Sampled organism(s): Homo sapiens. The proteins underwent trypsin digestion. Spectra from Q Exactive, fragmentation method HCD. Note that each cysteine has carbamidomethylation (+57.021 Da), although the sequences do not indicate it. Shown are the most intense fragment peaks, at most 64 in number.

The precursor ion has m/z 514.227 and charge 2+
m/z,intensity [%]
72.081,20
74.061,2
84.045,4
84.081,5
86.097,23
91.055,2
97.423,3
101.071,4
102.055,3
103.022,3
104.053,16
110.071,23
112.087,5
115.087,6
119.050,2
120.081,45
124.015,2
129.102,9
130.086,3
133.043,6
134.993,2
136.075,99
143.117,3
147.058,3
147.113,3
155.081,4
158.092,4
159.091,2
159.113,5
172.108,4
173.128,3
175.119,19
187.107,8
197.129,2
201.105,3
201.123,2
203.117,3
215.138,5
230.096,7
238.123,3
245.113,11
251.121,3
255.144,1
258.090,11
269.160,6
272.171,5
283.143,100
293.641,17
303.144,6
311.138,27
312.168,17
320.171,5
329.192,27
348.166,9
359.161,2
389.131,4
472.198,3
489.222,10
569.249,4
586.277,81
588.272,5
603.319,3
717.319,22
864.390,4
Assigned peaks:
175.119	y1 +R
329.192	y3 +PG
489.222	y4 +C
245.113	y4++
586.277	y5 +P
293.641	y5++
717.319	y6 +M
359.161	y6++
864.390	y7 +F
311.138	b2 +YF
158.092	y1-NH3
312.168	y3-NH3
472.198	y4-NH3
569.249	y5-NH3
283.143	a2
155.081	int(PG)
230.096	int(PC-CO)
258.090	int(PC)
389.131	int(MPC)
104.053	immonium M
112.087	immonium R-NH3
120.081	immonium F
133.043	immonium C(cam)
136.075	immonium Y
Candidate: YFMPCPGR - 98%
Modified residues: only the fixed ones
Calculated mass: 1026.4415 Da
Intensity explained: 73%
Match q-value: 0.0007
Observed mass: 1026.439 Da
Specificity: one end was not made by the enzyme
Order not shown by the fragments: P6-G7